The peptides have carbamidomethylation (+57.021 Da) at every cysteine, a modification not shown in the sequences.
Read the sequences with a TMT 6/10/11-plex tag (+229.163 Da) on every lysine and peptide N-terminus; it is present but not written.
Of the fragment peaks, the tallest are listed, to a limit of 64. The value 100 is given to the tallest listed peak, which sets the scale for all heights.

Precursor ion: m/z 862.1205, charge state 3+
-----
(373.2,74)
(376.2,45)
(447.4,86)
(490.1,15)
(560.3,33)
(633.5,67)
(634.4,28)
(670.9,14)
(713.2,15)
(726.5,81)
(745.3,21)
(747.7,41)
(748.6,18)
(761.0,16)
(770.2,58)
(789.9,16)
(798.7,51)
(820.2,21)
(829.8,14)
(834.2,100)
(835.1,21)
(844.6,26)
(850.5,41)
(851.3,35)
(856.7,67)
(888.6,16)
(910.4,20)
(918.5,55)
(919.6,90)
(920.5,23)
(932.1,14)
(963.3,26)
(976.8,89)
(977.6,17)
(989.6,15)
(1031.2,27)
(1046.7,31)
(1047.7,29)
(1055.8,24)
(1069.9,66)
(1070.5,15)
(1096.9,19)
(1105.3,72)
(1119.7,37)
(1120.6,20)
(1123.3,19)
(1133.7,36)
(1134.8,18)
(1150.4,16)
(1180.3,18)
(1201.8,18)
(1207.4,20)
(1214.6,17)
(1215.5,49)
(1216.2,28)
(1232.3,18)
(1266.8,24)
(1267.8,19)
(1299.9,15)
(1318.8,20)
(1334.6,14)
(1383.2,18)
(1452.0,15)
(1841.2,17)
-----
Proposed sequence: FRPDNFIFGQSGAGNNWAK, 99%
Formula: C113[13C]8H176N30[15N]2O31
Calculated monoisotopic mass: 2583.3388 Da
Precursor mass error: +0.3 ppm
Protein: Tubulin beta-3 chain (TUBB3, Q13509)
Location: 85-103
Taxon: Homo sapiens
Measured neutral mass: 2583.340 Da
Peak identities:
-----
(373.2,74) = b4++
(376.2,45) = y1+
(447.4,86) = y2+
(490.1,15) = none
(560.3,33) = b7++
(633.5,67) = y3+
(634.4,28) = y3+ M+1
(670.9,14) = none
(713.2,15) = none
(726.5,81) = b10++
(745.3,21) = none
(747.7,41) = y4+
(748.6,18) = y4+ M+1
(761.0,16) = b11-H2O++
(770.2,58) = b11++
(789.9,16) = none
(798.7,51) = b12++
(820.2,21) = none
(829.8,14) = none
(834.2,100) = b13++
(835.1,21) = none
(844.6,26) = y5-NH3+
(850.5,41) = none
(851.3,35) = none
(856.7,67) = none
(888.6,16) = none
(910.4,20) = none
(918.5,55) = y6+
(919.6,90) = b15++
(920.5,23) = none
(932.1,14) = none
(963.3,26) = none
(976.8,89) = b16++
(977.6,17) = none
(989.6,15) = y7+ or b6-NH3+
(1031.2,27) = none
(1046.7,31) = y8+
(1047.7,29) = none
(1055.8,24) = none
(1069.9,66) = b17++
(1070.5,15) = none
(1096.9,19) = none
(1105.3,72) = b18++
(1119.7,37) = b7+
(1120.6,20) = b7+ M+1
(1123.3,19) = none
(1133.7,36) = y9+
(1134.8,18) = y9+ M+1
(1150.4,16) = none
(1180.3,18) = none
(1201.8,18) = none
(1207.4,20) = none
(1214.6,17) = none
(1215.5,49) = none
(1216.2,28) = none
(1232.3,18) = none
(1266.8,24) = b8+
(1267.8,19) = b8+ M+1
(1299.9,15) = none
(1318.8,20) = y11+
(1334.6,14) = none
(1383.2,18) = none
(1452.0,15) = b10+
(1841.2,17) = none
-----

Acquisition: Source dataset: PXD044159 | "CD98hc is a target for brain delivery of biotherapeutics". The sample derives from Homo sapiens. Proteins were proteolysed with trypsin. Instrument and fragmentation method: Orbitrap Fusion, CID. The fragment scans are low resolution (about ±0.5 m/z).